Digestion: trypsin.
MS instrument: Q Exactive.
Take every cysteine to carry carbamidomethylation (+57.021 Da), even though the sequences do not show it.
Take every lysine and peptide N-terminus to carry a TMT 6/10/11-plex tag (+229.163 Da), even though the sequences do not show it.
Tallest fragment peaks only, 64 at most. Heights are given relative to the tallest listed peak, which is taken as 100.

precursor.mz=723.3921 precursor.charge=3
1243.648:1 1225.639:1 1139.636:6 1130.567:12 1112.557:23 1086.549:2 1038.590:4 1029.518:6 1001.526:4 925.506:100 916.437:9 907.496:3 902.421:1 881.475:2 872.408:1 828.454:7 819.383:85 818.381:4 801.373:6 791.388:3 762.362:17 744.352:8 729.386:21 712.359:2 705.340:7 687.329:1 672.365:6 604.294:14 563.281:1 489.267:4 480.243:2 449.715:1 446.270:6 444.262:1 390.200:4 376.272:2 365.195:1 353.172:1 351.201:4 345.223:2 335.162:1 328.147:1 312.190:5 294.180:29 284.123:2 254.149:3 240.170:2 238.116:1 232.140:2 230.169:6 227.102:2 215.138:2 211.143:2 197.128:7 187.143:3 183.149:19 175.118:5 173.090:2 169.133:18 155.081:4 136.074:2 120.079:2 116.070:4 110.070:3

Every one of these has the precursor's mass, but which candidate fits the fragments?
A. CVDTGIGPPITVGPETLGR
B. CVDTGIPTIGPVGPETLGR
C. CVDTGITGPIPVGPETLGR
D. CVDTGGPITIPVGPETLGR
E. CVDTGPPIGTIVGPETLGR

Choose D, CVDTGGPITIPVGPETLGR.

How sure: 99%
Annotation: 155.08 (int. GP), 169.13 (int. PV-CO), 175.12 (y1), 183.15 (int. PI-CO), 187.14 (int. IT-CO), 197.13 (int. PV), 211.14 (int. PI), 215.14 (int. IT), 227.10 (int. PE), 230.17 (tag ion), 232.14 (y2), 254.15 (int. PVG), 284.12 (int. GPE), 294.18 (int. PIT-H2O), 312.19 (int. PIT), 328.15 (int. PET), 345.22 (y3), 351.20 (int. PVGP), 365.20 (y7^2+), 390.20 (b1), 446.27 (y4), 480.24 (int. PVGPE), 489.27 (b2), 604.29 (b3), 672.37 (y6), 687.33 (b4-H2O), 705.34 (b4), 712.36 (y7-NH3), 729.39 (y7), 744.35 (b5-H2O), 762.36 (b5), 791.39 (a6), 801.37 (b6-H2O), 819.38 (b6), 828.45 (y8), 881.48 (y18-NH3^2+), 907.50 (y9-H2O), 916.44 (b7), 925.51 (y9), 1001.53 (a8), 1029.52 (b8), 1038.59 (y10), 1112.56 (b9-H2O), 1130.57 (b9), 1139.64 (y11), 1225.64 (b10-H2O), 1243.65 (b10)